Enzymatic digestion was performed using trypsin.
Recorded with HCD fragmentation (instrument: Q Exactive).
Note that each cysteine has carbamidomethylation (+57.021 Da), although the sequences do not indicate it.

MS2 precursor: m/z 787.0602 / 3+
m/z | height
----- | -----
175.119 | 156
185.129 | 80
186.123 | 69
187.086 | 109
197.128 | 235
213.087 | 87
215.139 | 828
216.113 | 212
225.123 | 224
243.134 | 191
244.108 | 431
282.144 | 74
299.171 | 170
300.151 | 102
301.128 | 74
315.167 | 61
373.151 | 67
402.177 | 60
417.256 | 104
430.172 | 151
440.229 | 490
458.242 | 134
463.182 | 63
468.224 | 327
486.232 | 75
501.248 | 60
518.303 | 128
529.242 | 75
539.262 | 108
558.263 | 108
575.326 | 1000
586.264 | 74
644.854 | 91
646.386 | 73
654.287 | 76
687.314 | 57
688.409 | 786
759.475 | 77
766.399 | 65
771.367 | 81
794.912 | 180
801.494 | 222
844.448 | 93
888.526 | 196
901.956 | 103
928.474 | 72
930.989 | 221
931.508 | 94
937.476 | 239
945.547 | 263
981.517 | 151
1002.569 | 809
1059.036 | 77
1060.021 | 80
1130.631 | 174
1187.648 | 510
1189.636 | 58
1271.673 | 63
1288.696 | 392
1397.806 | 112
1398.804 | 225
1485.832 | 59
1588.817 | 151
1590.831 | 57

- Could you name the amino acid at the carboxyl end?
  The residue is arginine (R).

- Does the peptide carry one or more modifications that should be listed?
  Yes. On the peptide: a diglycine remnant of ubiquitin on K21.

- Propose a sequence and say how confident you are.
  EIGWADVGGWTGQGGSILGTK[+114.0429]R
Estimated confidence: 90%
Other contenders: none

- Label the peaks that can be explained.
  {"y1": 175.119, "a2": 215.139, "internal-GW-CO": 216.113, "b2-H2O": 225.123, "b2": 243.134, "internal-GW": 244.108, "b3-H2O": 282.144, "internal-GGW": 301.128, "internal-GGSI": 315.167, "internal-WAD": 373.151, "internal-GGWT": 402.177, "y2": 417.256, "internal-GWAD": 430.172, "a4": 458.242, "b4-H2O": 468.224, "b4": 486.232, "y3": 518.303, "b5-H2O": 539.262, "y4": 575.326, "y12 2+": 644.854, "b6-H2O": 654.287, "y5": 688.409, "y14 2+": 766.399, "b7": 771.367, "y15 2+": 794.912, "y6": 801.494, "y16 2+": 844.448, "y7": 888.526, "y17 2+": 901.956, "y18-H2O 2+": 928.474, "y18 2+": 937.476, "y8": 945.547, "y9": 1002.569, "y20 2+": 1059.036, "y10": 1130.631, "y11": 1187.648, "y12-NH3": 1271.673, "y12": 1288.696, "y15": 1588.817}

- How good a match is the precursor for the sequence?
  Theory gives m/z 787.0645; the error is then -5.5 ppm.

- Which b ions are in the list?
  b2, b4 and b7.

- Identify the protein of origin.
  ATP-dependent 6-phosphofructokinase, platelet type (Pfkp, Q9WUA3), residues 459 to 480.

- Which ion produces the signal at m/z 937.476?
  The ion at m/z 937.476 is y18 2+, corresponding to the last 18 residues (ADVGGWTGQGGSILGTKR), charge 2+.